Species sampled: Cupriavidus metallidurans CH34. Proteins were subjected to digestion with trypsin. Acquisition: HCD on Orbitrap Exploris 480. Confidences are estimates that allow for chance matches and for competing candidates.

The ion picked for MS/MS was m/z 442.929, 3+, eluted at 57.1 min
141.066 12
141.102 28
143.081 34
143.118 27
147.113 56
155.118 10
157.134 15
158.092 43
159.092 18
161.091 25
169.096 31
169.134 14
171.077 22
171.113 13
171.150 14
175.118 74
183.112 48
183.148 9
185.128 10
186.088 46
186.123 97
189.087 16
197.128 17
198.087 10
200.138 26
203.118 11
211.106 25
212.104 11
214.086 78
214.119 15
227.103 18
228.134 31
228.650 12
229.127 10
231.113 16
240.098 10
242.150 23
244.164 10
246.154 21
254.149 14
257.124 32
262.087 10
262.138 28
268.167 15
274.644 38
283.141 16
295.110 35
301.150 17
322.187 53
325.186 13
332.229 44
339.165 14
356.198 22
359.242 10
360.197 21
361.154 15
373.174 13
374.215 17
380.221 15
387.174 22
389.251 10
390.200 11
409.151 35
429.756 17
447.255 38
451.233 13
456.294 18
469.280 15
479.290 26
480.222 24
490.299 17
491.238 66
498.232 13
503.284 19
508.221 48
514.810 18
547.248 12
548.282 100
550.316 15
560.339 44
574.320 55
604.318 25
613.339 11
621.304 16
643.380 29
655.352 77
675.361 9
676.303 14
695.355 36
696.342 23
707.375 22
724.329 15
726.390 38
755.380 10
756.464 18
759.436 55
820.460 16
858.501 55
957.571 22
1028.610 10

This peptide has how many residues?
Length: 12 residues.

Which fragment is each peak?
y1 = 147.113, a2 = 200.138, b2-NH3 = 211.106, b2 = 228.134, y2 = 262.138, y3-NH3 = 373.174, y6++ = 380.221, y3 = 390.200, y7++ = 429.756, b5 = 469.280, y8++ = 479.290, y4 = 503.284, y9++ = 514.810, y5 = 574.320, y6 = 759.436, y7 = 858.501, y8 = 957.571, y9 = 1028.610

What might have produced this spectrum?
{"LNAAVVK(cam)ALQDK": 0.90}

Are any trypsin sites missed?
Missed sites: 0.

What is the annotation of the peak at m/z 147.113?
m/z 147.113, ion y1, the last residue (K), charge 1+.

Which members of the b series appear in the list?
b2 and b5.